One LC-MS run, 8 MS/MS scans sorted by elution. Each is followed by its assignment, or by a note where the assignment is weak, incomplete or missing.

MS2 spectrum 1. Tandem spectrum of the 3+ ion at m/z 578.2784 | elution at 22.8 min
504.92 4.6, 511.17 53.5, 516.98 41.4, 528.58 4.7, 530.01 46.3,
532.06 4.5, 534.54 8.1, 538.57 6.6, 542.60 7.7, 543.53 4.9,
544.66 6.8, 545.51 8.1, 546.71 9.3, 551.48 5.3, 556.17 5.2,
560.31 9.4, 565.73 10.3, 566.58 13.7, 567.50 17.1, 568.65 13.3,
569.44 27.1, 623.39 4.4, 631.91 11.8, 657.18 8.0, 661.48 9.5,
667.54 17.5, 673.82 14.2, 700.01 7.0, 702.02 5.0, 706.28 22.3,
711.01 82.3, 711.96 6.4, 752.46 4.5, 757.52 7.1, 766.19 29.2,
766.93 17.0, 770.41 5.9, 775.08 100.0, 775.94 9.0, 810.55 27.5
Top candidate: LAQSAQMYHYQHQK (80%)
Labelled peaks: y9^2 = 631.91, y10^2 = 667.54, y11^2 = 711.01, y12^2 = 775.08, y12^3 = 516.98, y13^2 = 810.55, b11^2 = 661.48, b13^3 = 530.01

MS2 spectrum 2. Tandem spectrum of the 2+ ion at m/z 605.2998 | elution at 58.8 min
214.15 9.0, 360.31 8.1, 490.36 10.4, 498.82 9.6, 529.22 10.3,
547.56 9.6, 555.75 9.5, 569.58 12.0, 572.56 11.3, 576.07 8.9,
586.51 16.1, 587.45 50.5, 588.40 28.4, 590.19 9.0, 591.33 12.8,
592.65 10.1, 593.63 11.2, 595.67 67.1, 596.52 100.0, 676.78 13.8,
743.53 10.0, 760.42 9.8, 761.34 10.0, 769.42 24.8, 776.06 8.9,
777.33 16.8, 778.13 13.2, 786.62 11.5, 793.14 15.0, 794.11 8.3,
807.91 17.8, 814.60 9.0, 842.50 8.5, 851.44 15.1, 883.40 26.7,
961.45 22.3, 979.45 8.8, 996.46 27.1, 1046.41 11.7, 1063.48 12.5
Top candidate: VNLNYEC(cam)GIK (90%)
Labelled peaks: y6 = 769.42, y7 = 883.40, y8 = 996.46, y8^2 = 498.82, y9^2 = 555.75, b2 = 214.15, b9 = 1063.48, y8-NH3 = 979.45, b9-NH3 = 1046.41, prec-H2O^2 = 596.52

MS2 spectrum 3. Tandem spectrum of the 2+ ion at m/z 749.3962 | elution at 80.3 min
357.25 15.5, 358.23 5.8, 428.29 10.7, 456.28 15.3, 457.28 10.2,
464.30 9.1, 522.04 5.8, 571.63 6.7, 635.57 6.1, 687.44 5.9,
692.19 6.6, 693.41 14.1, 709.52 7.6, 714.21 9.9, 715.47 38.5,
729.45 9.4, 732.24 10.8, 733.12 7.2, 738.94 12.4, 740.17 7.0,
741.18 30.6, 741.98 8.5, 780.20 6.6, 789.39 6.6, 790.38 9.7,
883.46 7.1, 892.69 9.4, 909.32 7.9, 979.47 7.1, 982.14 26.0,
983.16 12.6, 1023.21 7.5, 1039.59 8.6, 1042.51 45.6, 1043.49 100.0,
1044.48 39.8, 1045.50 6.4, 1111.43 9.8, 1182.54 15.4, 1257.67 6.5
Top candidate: LQDVPGVNLQC(cam)VR (30%)
Labelled peaks: y6 = 789.39, y9 = 1042.51, y9^2 = 522.04, y10^2 = 571.63, b3 = 357.25, b4 = 456.28, b7 = 709.52, a4 = 428.29

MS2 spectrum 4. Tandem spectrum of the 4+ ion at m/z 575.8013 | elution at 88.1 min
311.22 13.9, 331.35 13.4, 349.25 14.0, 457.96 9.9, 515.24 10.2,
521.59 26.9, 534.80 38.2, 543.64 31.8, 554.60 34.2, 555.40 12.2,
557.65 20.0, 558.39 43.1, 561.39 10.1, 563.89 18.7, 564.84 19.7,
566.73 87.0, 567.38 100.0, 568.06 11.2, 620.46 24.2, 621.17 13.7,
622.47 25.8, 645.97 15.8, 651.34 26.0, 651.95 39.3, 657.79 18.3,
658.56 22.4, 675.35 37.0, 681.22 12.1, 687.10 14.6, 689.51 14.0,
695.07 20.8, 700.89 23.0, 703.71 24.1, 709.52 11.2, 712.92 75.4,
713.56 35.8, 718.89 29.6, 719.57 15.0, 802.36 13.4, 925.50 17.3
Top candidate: unidentified

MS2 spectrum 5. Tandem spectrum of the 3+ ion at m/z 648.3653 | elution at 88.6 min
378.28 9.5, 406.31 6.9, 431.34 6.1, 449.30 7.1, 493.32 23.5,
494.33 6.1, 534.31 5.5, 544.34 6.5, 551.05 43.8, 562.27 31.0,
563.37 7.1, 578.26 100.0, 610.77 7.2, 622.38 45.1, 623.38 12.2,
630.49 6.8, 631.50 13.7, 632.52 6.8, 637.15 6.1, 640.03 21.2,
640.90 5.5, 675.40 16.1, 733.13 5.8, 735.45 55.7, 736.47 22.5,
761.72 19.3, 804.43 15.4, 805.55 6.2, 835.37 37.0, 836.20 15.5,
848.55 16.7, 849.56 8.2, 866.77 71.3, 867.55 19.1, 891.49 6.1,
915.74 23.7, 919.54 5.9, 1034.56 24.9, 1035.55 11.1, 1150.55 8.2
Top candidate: unidentified

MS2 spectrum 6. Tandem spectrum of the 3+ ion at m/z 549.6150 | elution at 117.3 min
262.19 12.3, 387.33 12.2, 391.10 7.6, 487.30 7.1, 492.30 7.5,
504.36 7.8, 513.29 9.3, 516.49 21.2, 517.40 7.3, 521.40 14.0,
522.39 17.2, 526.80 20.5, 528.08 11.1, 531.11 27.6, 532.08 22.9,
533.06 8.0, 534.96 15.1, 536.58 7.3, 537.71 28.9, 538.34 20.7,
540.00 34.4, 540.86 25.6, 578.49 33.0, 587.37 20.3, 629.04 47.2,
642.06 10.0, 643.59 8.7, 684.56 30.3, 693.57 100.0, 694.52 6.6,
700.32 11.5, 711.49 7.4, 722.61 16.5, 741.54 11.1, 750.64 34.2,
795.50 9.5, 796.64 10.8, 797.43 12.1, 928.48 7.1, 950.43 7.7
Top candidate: FNETGGHGFLADLLR (95%)
Labelled peaks: y4 = 516.49, y5 = 587.37, y6 = 700.32, y9^2 = 521.40, y11^2 = 578.49, y12^2 = 629.04, y13^2 = 693.57, y14^2 = 750.64, b2 = 262.19, b3 = 391.10, b4 = 492.30, y13-H2O^2 = 684.56, y14-H2O^2 = 741.54, b10^2 or b5-H2O = 531.11, y4 13C = 517.40

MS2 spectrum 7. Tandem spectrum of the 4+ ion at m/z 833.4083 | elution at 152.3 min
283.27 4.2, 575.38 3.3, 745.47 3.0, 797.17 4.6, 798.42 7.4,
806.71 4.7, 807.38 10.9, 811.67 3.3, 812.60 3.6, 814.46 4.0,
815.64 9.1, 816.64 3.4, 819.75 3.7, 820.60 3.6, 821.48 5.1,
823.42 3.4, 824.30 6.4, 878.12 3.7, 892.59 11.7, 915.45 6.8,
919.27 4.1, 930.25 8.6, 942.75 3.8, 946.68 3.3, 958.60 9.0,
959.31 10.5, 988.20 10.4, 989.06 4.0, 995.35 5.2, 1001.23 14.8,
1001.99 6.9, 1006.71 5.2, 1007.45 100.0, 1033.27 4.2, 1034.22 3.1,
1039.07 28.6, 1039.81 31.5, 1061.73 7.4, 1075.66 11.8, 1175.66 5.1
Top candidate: unidentified

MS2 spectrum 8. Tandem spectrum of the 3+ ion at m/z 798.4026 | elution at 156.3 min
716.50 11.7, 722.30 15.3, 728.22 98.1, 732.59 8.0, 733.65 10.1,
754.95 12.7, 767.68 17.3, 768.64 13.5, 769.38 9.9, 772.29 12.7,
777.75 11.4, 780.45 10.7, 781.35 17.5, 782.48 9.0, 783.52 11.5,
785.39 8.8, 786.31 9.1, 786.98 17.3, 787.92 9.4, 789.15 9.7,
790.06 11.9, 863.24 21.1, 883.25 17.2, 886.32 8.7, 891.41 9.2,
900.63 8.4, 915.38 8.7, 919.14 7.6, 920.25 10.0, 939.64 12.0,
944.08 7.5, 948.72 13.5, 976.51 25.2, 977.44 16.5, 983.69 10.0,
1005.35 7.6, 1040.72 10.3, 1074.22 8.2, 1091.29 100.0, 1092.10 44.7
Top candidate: no peptide assigned

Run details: Source species: Magallana gigas. The enzyme used for digestion was trypsin. The method of fragmentation was CID. MS2 resolution: low (0.5 m/z tolerance).